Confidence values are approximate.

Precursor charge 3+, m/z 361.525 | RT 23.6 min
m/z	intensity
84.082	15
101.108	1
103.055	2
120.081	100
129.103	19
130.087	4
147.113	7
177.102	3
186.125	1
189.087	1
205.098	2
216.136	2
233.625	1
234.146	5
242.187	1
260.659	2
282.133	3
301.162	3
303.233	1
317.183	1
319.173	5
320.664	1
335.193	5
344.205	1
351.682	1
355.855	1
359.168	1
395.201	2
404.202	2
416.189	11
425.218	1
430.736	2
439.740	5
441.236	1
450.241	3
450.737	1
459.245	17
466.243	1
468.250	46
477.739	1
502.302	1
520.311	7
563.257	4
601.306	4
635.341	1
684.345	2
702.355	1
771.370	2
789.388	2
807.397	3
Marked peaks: 147.113 [y1 +K], 234.146 [y2 +S], 335.193 [y3 +T], 520.311 [y5 +GK], 260.659 [y5^2+], 635.341 [y6 +N(deam)], 439.740 [y8^2+ +SR], 468.250 [y9^2+ +G], 205.098 [b2 +FG], 563.257 [b5 +SRN(deam)], 282.133 [b5^2+], 425.218 [b8^2+ +GKT], 129.103 [y1-H2O], 130.087 [y1-NH3], 216.136 [y2-H2O], 317.183 [y3-H2O], 502.302 [y5-H2O], 430.736 [y8-H2O^2+], 459.245 [y9-H2O^2+], 177.102 [a2], 186.125 [int(GK)], 189.087 [int(TS)], 301.162 [int(GSR)], 359.168 [int(SRN(deam))], 416.189 [int(GSRN(deam))], 84.082 [immonium K-NH3], 101.108 [immonium K], 120.081 [immonium F]
Proposed peptide: FGSRN(deam)GKTSK
P(correct): 0.99
Chemical formula: C45H75N15O16
Intensity explained: 87%
Backbone bonds with an ion: 7 of 9
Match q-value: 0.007
Protein match: Peptidyl-prolyl cis-trans isomerase A (PPIA, P62937)
Neutral mass: 1081.553 Da
Residues whose order the peaks leave open: S3-R4, G6-K7

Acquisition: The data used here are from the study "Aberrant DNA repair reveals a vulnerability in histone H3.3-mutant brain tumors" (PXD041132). This sample is of Homo sapiens origin. Total extracts run on SDS-PAGE; histone and SNAP-H3.3 bands excised, propionylated, trypsin digested, C8 StageTip cleaned; C18 nanoLC 50-min gradient, Q Exactive HF DDA top10. Sample details: strain: U2OS; material: cells (histone gel bands from total extract). Protease: trypsin. Instrument: Q Exactive HF; fragmentation: HCD.